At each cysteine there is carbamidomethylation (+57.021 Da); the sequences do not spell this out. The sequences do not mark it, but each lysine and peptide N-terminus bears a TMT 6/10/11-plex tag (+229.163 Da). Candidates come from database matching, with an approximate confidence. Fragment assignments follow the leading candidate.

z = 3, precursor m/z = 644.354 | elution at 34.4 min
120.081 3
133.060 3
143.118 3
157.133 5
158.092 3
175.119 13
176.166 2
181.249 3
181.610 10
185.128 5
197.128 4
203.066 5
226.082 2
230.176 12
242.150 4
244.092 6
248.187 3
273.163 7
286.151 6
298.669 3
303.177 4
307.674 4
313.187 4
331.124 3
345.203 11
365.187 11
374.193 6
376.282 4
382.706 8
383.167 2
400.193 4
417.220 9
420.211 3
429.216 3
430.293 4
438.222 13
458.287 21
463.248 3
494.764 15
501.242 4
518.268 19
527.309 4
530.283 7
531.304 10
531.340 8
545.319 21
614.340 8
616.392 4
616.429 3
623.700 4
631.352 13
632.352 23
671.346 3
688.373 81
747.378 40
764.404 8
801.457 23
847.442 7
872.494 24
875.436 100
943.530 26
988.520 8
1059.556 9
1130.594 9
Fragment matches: int(IA-28) 157.133, y1-17 158.092, y1 175.119, int(IA) 185.128, int(SD) 203.066, int(QI) 242.150, int(DQ) 244.092, y2-17 286.151, y2 303.177, int(QIA) 313.187, int(SDQ) 331.124, b1 345.203, y3-17 400.193, y3 417.220, a2 430.293, b2 458.287, y4-17 501.242, y4 518.268, b3-18 527.309, b3 545.319, b4-18 614.340, y5 631.352, b4 632.352, y6-17 671.346, y6 688.373, b5 747.378, y7 801.457, a6 847.442, y8 872.494, b6 875.436, y9 943.530, b7 988.520, b8 1059.556, b9 1130.594
Likeliest peptide: DISSDQIAAIGITNQR [99%]
Modifications: only the fixed ones | Theoretical neutral mass: 1930.0323 Da | Source protein: Glycerol kinase (glpK, P0A6F4) | Taxon: Escherichia coli | Measured neutral mass: 1930.040 Da | Order not fixed by the main ion series: none

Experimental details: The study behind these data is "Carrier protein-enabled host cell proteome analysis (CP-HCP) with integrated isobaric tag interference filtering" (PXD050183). Sample species: Escherichia coli. Recorded for this sample: strain: DH5-alpha; material: cell lysate digest; medium: LB broth. The proteins had been digested by trypsin. These are HCD spectra acquired on Orbitrap Fusion.